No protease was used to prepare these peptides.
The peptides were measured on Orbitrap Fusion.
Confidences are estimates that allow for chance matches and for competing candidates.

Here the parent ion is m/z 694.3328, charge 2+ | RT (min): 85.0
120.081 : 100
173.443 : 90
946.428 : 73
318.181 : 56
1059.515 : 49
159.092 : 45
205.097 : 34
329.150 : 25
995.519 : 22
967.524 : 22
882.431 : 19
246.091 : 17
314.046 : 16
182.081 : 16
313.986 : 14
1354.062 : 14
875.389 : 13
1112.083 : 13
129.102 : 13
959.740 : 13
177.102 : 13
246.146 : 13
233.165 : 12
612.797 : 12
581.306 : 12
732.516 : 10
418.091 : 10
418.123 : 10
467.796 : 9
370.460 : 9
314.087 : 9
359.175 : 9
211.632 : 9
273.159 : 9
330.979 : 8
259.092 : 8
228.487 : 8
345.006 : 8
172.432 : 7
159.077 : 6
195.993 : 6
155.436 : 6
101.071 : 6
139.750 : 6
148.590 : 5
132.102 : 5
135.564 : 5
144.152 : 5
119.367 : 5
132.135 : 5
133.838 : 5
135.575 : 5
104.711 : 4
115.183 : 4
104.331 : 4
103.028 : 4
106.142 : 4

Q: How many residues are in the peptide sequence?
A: Its length is 11 residues.

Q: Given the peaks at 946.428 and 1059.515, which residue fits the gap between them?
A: The peaks are 113.087 apart, matching leucine or isoleucine (L/I) with residue mass 113.084.

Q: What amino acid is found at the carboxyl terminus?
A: Tyrosine, written Y.

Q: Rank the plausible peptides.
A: EEM[Oxidation]RELAALFY (prob. 99%)

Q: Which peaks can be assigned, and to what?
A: F immonium at 120.081, y1 at 182.081, b2 at 259.092, y2 at 329.150, b7 at 875.389, b8-CH4SO at 882.431, b8 at 946.428, b9-CH4SO at 995.519, b9 at 1059.515

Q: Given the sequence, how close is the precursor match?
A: Theory gives m/z 694.3318; the error is then +1.5 ppm.